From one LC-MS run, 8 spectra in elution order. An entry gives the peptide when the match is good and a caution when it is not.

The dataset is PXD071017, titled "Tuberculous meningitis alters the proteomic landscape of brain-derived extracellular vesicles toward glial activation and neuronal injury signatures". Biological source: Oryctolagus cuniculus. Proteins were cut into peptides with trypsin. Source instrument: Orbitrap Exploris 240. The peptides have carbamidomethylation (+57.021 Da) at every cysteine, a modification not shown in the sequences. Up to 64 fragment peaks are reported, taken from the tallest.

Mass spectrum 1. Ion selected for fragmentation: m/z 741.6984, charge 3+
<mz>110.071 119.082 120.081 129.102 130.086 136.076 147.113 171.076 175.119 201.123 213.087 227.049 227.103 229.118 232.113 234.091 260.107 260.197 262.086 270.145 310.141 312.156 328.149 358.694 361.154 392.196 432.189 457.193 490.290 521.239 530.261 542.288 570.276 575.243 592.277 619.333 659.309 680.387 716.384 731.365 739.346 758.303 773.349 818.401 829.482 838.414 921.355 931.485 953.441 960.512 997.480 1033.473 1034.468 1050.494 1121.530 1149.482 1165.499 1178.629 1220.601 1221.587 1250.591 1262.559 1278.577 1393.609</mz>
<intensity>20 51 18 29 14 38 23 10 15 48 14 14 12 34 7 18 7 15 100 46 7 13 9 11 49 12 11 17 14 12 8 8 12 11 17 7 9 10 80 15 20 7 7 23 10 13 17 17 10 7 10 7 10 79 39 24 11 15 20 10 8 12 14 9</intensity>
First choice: VEYQEDRNDLMIPETELK at M+1
Assignment confidence: 99%
Identified fragments: {"129.10": "y1-H2O", "130.09": "y1-NH3", "136.08": "immonium Y", "147.11": "y1", "201.12": "a2", "229.12": "b2", "260.20": "y2", "310.14": "int. PET-H2O", "328.15": "int. PET", "358.69": "y6^2", "457.19": "int. PETE", "490.29": "y4", "570.28": "int. PETEL", "575.24": "b9^2", "619.33": "y5", "716.38": "y6", "829.48": "y7", "960.51": "y8", "997.48": "y16^2", "1034.47": "b8", "1149.48": "b9", "1262.56": "b10", "1393.61": "b11"}

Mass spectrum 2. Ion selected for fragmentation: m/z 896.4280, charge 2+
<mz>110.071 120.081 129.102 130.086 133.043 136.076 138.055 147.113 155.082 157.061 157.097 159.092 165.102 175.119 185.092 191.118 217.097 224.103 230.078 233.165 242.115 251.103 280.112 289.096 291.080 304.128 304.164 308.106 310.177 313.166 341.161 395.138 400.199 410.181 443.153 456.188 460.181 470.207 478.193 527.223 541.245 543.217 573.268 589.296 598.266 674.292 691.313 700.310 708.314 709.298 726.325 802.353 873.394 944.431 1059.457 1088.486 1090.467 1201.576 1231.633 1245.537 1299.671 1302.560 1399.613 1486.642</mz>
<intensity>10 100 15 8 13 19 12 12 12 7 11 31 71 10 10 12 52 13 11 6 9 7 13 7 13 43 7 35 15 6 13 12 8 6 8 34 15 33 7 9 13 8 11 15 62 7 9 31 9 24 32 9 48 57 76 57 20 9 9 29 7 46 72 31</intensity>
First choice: DNFTLIPEGTN(deam)GVEER
Assignment confidence: 75%
Identified fragments: {"120.08": "immonium F", "175.12": "y1", "230.08": "b2", "304.16": "y2", "460.18": "b4-H2O", "478.19": "b4", "573.27": "b5-H2O", "589.30": "y5", "1088.49": "y10", "1201.58": "y11"}

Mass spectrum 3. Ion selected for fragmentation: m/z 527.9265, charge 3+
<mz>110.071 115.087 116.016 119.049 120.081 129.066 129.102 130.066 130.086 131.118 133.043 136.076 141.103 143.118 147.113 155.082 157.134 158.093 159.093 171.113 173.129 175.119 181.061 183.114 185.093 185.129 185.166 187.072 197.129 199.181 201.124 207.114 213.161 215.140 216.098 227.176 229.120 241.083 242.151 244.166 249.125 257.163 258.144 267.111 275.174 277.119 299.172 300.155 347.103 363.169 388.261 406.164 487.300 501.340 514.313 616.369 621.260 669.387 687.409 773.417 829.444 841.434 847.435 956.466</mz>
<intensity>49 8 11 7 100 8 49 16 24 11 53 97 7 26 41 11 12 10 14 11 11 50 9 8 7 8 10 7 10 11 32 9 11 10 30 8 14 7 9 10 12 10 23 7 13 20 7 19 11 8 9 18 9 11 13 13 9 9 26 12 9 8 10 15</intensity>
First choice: SQFEELCADLLQK at M+1
Assignment confidence: 99%
Identified fragments: {"120.08": "immonium F", "129.10": "y1-H2O", "130.09": "y1-NH3", "133.04": "immonium C(cam)", "147.11": "y1", "216.10": "b2", "257.16": "y2-H2O", "258.14": "y2-NH3", "275.17": "y2", "300.16": "int. ADL", "347.10": "int. CAD", "363.17": "b3", "388.26": "y3", "406.16": "int. FEE", "501.34": "y4", "616.37": "y5", "621.26": "b5", "669.39": "y6-H2O", "687.41": "y6", "829.44": "y7-H2O", "847.44": "y7"}

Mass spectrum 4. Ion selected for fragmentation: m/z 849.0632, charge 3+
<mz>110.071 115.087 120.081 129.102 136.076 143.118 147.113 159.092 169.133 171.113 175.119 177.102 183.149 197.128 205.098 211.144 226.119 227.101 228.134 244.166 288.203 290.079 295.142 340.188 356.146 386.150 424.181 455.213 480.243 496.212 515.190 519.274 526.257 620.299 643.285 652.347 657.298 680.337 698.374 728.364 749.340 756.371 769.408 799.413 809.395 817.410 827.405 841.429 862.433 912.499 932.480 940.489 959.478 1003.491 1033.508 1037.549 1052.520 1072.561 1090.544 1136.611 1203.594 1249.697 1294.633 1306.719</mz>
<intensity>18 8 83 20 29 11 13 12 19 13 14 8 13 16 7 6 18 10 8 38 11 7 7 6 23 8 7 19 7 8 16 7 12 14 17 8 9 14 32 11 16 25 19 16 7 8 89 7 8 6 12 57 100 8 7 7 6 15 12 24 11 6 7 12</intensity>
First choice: HGETAFIAPQCEMIPIEWVCR at M+1
Assignment confidence: 98%
Identified fragments: {"110.07": "immonium H", "120.08": "immonium F", "159.09": "immonium W", "175.12": "y1", "183.15": "int. IP-CO", "211.14": "int. IP", "226.12": "int. PQ", "290.08": "int. CE", "340.19": "int. PIE", "386.15": "int. PQC", "480.24": "y7^2", "496.21": "b5", "515.19": "int. PQCE", "620.30": "y4", "643.29": "b6", "749.34": "y5", "756.37": "b7", "799.41": "a8", "809.40": "b8-H2O", "827.41": "b8", "862.43": "y6", "959.48": "y7", "1052.52": "b10", "1072.56": "y8", "1203.59": "y9"}

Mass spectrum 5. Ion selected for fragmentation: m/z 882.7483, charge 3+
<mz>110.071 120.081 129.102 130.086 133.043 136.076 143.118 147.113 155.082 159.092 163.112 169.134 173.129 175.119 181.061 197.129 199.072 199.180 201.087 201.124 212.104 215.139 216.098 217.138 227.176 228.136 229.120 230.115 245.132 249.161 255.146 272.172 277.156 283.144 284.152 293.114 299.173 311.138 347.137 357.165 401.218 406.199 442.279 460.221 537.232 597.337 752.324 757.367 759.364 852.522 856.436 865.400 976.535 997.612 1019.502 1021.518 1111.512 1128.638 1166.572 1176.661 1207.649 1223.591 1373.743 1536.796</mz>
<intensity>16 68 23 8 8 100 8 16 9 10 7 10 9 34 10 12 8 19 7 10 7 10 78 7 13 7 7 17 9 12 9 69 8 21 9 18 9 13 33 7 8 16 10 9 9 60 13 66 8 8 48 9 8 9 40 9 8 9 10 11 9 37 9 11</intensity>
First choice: SQMIYEIIDNSQGFYVCPVEPR at M+1
Assignment confidence: 65%
Also possible: SQMIYEIIDN(deam)SQGFYVCPVEPR (25%); SQMIYEIIDNSQ(deam)GFYVCPVEPR (5%)
The 1 Da shift has two readings: isotope or deamidation.
Identified fragments, assuming the first: {"120.08": "immonium F", "133.04": "immonium C(cam)", "136.08": "immonium Y", "169.13": "int. PV-CO", "175.12": "y1", "197.13": "int. PV", "199.07": "b2-NH3", "199.18": "int. II-CO", "201.12": "int. ID-CO", "216.10": "b2", "217.14": "int. MI-CO", "227.18": "int. II", "229.12": "int. ID", "245.13": "int. MI", "249.16": "int. IY-CO", "255.15": "y2-NH3", "272.17": "y2", "277.16": "int. IY", "283.14": "int. FY-CO", "293.11": "int. YE", "299.17": "y5^2", "311.14": "int. FY", "347.14": "b3", "401.22": "y3", "406.20": "int. IYE", "460.22": "b4", "597.34": "y5", "752.32": "b6", "757.37": "y6", "856.44": "y7", "1019.50": "y8", "1166.57": "y9", "1223.59": "y10"}

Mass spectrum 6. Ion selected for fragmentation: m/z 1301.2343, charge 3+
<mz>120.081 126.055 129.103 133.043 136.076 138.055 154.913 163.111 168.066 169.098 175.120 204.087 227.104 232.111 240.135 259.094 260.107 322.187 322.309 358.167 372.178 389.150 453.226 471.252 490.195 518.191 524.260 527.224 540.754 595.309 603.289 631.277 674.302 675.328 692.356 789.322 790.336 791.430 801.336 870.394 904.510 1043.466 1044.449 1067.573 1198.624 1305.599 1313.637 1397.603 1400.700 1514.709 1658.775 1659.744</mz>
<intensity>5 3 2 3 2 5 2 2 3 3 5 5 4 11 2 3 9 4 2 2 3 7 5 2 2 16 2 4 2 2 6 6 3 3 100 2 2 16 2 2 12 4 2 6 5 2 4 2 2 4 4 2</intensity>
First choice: CVEELPEWNFDGSSTFQSEGSNSDMYLVPAAMFR at M+1
Assignment confidence: 90%
Also possible: CVEELPEWN(deam)FDGSSTFQSEGSNSDMYLVPAAMFR (5%)
The 1 Da shift has two readings: isotope or deamidation.
Identified fragments, assuming the first: {"120.08": "immonium F", "133.04": "a1", "136.08": "immonium Y", "169.10": "int. PA", "175.12": "y1", "227.10": "int. PE", "232.11": "a2", "240.14": "int. PAA", "259.09": "int. EE", "260.11": "b2", "322.19": "y2", "372.18": "int. EEL", "389.15": "b3", "453.23": "y3", "490.20": "a4", "518.19": "b4", "524.26": "y4", "527.22": "int. PEWN", "595.31": "y5", "631.28": "b5", "675.33": "y6-NH3", "692.36": "y6", "789.32": "int. PEWNFD", "791.43": "y7", "904.51": "y8", "1043.47": "b8", "1067.57": "y9", "1198.62": "y10", "1313.64": "y11", "1514.71": "y13", "1658.78": "y15"}

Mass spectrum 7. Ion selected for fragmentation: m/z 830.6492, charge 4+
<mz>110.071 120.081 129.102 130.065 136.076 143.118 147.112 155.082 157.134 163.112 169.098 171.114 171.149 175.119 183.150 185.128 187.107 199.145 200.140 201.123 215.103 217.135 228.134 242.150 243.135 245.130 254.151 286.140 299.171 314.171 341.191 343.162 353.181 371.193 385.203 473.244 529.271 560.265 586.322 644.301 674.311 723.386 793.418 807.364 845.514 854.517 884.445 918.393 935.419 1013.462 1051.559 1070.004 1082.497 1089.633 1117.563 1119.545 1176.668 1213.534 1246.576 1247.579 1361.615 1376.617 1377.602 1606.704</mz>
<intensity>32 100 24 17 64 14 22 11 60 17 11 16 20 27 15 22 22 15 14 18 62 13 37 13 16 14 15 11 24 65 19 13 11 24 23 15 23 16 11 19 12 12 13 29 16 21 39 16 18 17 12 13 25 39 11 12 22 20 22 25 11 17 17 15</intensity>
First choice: VDVVAINDPFIDLHYMVYMFQYDSTHGK at M+2
Assignment confidence: 75%
Also possible: VDVVAIN(deam)DPFIDLHYMVYMFQYDSTHGK at M+1 (10%)
The 1 Da shift has two readings: isotope or deamidation.
Identified fragments, assuming the first: {"110.07": "immonium H", "120.08": "immonium F", "129.10": "y1-H2O", "136.08": "immonium Y", "143.12": "int. VA-CO", "147.11": "y1", "157.13": "int. AI-CO", "171.11": "int. VA", "171.15": "int. VV-CO", "185.13": "int. AI", "187.11": "a2", "199.15": "int. VV", "200.14": "int. IN-CO", "215.10": "b2", "217.14": "int. PF-CO", "228.13": "int. IN", "245.13": "int. PF", "299.17": "int. AIN", "314.17": "b3", "341.19": "y3", "343.16": "int. IND", "529.27": "y5", "586.32": "int. PFIDL", "644.30": "y6", "723.39": "int. PFIDLH", "807.36": "y7", "918.39": "y8-NH3", "935.42": "y8", "1082.50": "y9", "1213.53": "y10", "1246.58": "y20^2", "1606.70": "y13"}

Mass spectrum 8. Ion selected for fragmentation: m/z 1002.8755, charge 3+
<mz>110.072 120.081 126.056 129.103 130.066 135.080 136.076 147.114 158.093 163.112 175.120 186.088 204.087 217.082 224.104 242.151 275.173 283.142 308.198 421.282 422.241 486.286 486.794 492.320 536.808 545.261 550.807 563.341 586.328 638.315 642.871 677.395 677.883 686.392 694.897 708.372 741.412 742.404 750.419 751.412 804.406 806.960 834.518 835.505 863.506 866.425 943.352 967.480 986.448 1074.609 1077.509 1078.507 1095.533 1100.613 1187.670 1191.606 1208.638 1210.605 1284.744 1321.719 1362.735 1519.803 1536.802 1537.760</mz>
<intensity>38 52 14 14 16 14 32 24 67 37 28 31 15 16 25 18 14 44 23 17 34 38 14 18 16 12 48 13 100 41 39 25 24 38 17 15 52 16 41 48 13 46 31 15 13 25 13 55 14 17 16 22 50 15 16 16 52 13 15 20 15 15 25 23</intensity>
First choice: NAPPLLAASLAHEALSQLLQTDLSEFQK at M+1
Assignment confidence: 98%
Identified fragments: {"110.07": "immonium H", "120.08": "immonium F", "129.10": "y1-H2O", "147.11": "y1", "158.09": "a2", "186.09": "b2", "217.08": "int. TD", "242.15": "int. QL", "275.17": "y2", "283.14": "b3", "308.20": "int. PPL", "421.28": "int. PPLL", "422.24": "y3", "492.32": "int. PPLLA", "638.32": "y5", "677.40": "b7", "751.41": "y6", "866.43": "y7", "967.48": "y8", "1077.51": "y9-H2O", "1078.51": "y9-NH3", "1095.53": "y9", "1191.61": "y10-NH3", "1208.64": "y10", "1321.72": "y11", "1536.80": "y13"}